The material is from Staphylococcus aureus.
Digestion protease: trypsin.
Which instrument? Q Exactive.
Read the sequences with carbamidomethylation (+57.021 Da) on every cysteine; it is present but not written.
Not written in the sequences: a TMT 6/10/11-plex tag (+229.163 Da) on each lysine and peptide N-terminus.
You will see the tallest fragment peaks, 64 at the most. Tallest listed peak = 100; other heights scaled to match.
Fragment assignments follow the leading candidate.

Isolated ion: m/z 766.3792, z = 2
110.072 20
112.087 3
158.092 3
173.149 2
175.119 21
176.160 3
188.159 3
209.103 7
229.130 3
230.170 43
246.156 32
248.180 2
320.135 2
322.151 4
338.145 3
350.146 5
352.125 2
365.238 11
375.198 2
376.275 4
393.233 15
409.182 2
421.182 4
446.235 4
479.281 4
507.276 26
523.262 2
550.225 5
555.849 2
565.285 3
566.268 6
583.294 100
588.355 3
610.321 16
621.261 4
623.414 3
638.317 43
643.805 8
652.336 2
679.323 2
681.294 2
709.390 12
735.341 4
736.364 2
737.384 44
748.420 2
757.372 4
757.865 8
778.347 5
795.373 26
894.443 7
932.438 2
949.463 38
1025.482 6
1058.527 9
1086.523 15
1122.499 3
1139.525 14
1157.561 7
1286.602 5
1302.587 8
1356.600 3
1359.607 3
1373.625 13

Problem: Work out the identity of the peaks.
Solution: {"175.119": "y1", "246.156": "y2", "375.198": "y3", "446.235": "y4", "583.294": "y5", "795.373": "y7", "894.443": "y8", "1025.482": "y9", "1139.525": "y10", "393.233": "b1", "507.276": "b2", "638.317": "b3", "737.384": "b4", "949.463": "b6", "1086.523": "b7", "1157.561": "b8", "1286.602": "b9", "643.805": "b9^2", "679.323": "b10^2", "158.092": "y1-NH3", "229.130": "y2-NH3", "565.285": "y5-H2O", "566.268": "y5-NH3", "681.294": "y6-NH3", "778.347": "y7-NH3", "1122.499": "y10-NH3", "932.438": "b6-NH3", "365.238": "a1", "479.281": "a2", "610.321": "a3", "709.390": "a4", "1058.527": "a7", "757.372": "parent-H2O^2", "757.865": "parent-NH3^2", "209.103": "int HA", "320.135": "int HAE-H2O", "338.145": "int HAE", "350.146": "int PDH", "409.182": "int HAEA", "421.182": "int PDHA", "550.225": "int PDHAE", "621.261": "int PDHAEA", "110.072": "immonium H", "112.087": "immonium R-NH3", "230.170": "tag ion"}

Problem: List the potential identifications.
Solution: YNMVPDHAEAR
Conf.: secure, 99%